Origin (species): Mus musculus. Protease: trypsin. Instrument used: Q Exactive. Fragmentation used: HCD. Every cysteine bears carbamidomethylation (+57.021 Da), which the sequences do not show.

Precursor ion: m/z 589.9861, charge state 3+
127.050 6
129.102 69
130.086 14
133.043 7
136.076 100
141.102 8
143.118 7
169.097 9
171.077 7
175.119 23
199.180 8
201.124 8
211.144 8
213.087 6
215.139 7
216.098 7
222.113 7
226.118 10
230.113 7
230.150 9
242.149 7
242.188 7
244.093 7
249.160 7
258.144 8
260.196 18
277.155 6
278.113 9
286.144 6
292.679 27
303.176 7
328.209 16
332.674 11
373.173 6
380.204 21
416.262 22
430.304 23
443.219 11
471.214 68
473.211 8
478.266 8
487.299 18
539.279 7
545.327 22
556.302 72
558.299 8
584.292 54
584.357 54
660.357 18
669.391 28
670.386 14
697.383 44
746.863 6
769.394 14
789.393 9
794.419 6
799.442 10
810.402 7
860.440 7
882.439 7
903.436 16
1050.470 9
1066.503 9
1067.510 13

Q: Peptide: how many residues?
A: The peptide has 15 residues.

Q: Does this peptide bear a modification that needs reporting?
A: No, nothing to report.

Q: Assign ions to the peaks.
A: 175.119: y1, 303.176: y2, 416.262: y3, 487.299: y4, 584.357: y5, 292.679: y5^2, 799.442: y7, 556.302: y14^3, 230.150: b2, 478.266: b4, 769.394: b6, 584.292: b10-NH3^2, 136.076: imm(Y)

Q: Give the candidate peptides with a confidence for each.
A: TKFTQYLSTNPALQR
Match probability: 99%